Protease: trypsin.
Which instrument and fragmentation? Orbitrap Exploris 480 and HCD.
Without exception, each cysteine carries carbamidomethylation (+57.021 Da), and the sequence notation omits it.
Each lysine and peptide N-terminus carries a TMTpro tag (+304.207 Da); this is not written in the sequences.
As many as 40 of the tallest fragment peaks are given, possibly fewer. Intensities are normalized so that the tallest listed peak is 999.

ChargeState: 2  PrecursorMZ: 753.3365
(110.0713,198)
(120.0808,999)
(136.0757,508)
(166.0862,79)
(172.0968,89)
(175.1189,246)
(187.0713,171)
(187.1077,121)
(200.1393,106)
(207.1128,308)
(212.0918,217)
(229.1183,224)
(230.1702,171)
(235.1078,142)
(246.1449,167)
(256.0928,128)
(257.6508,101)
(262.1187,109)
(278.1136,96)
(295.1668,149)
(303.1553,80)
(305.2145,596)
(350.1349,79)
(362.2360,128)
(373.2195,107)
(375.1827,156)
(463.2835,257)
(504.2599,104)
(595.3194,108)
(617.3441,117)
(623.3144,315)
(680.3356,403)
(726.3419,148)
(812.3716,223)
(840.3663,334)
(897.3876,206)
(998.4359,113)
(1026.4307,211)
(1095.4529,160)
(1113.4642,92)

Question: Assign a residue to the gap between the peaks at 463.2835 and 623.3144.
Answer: Gap 160.0309: cysteine (C) with carbamidomethylation, residue mass 160.0306.

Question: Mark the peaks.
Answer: 120.0808 (imm F) | 187.0713 (internal GE) | 207.1128 (internal SF-CO) | 229.1183 (y2-NH3) | 235.1078 (internal SF) | 246.1449 (y2) | 262.1187 (internal FN) | 305.2145 (tag ion) | 362.2360 (b1) | 463.2835 (b2) | 595.3194 (a3) | 623.3144 (b3) | 680.3356 (b4) | 812.3716 (a5) | 840.3663 (b5) | 897.3876 (b6) | 998.4359 (a7) | 1026.4307 (b7) | 1095.4529 (b8-H2O) | 1113.4642 (b8)

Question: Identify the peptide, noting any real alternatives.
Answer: GTCGCGESFNI
Posterior probability: 99%

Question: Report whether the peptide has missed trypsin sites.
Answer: No site was missed.